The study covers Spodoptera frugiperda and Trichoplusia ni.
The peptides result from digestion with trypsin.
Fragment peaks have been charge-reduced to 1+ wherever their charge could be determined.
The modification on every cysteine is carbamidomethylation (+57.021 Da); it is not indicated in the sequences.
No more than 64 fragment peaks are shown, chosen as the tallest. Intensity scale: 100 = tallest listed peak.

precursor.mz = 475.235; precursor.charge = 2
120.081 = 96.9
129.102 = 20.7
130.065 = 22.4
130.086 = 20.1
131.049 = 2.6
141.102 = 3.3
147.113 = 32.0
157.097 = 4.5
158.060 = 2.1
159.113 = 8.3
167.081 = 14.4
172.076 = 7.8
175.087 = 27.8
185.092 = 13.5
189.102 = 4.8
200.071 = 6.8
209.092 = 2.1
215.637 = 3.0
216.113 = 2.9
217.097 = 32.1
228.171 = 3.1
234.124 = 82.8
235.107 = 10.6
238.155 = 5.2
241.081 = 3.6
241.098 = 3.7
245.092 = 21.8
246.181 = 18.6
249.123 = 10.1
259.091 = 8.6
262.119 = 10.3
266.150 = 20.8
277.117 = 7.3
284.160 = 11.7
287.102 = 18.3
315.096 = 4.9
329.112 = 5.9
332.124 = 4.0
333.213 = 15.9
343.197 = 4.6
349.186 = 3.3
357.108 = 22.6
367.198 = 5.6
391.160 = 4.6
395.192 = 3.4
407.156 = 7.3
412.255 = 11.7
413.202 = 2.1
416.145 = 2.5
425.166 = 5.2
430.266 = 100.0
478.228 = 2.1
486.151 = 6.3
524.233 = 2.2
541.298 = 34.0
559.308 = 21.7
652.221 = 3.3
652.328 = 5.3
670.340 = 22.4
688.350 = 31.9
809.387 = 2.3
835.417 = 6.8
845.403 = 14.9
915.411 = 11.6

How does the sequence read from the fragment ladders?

The precursor ion at m/z 475.235 carries charge 2+, so its neutral mass is 948.455 Da.

In the y series, reading runs from the C-terminus and begins at water plus a proton (19.018):
y1 147.113: +128.095 = K
y2 246.181: +99.068 = V
y3 333.213: +87.032 = S
y4 430.266: +97.053 = P
y5 559.308: +129.042 = E
y6 688.350: +129.042 = E
y7 835.417: +147.067 = F
Gap between the last y ion and the whole peptide (MH+): 114.05 = N

Start at 1.007 (a proton) and follow the b series from the N-terminus:
b2 262.119: +261.112 = perhaps F + N (order unknown)
b3 391.160: +129.041 = E

The match is the peptide NFEEPSVK. Its calculated mass is 948.455 Da.

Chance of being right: 0.99
Peak identities: imm. F (120.081) | y1-H2O (129.102) | y1-NH3 (130.086) | y1 (147.113) | int PS-CO (157.097) | int PS-H2O (167.081) | int PS (185.092) | y4++ (215.637) | y2-H2O (228.171) | a2 (234.124) | int EE-H2O (241.081) | b2-NH3 (245.092) | y2 (246.181) | int FE-CO (249.123) | int EE (259.091) | b2 (262.119) | int PSV-H2O (266.150) | int FE (277.117) | int PSV (284.160) | y3 (333.213) | b3 (391.160) | y4-H2O (412.255) | int EPSV (413.202) | y4 (430.266) | y5-H2O (541.298) | y5 (559.308) | y6-H2O (670.340) | y6 (688.350) | y7 (835.417)